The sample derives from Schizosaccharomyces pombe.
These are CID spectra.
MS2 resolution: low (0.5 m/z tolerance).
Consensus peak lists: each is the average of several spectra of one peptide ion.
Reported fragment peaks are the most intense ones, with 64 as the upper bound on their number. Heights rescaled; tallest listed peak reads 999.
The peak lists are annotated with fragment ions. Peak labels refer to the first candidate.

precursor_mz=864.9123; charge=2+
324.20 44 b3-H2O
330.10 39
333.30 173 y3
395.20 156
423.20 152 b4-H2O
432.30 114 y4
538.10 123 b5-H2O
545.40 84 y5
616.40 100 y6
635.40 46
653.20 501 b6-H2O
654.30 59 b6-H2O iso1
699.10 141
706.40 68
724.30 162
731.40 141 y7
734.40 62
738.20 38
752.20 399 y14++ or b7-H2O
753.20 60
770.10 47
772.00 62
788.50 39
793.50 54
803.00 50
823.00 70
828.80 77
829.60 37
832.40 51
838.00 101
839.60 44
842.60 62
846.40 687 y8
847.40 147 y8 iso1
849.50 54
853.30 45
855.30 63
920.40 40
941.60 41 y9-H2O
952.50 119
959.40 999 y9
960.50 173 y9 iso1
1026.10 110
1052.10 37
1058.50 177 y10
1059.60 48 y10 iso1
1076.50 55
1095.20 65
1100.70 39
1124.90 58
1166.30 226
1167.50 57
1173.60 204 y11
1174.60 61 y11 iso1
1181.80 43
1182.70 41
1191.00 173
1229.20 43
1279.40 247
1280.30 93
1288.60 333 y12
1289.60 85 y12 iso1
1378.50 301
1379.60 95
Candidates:
- EPDVDDVLDDALVDAK, 0.99
Matched intensity: 58%
Bond coverage: 10 of 15
Protein: Phosducin-like protein C2A9.09 (SPBC2A9.09, Q9Y7L1)
Species: Schizosaccharomyces pombe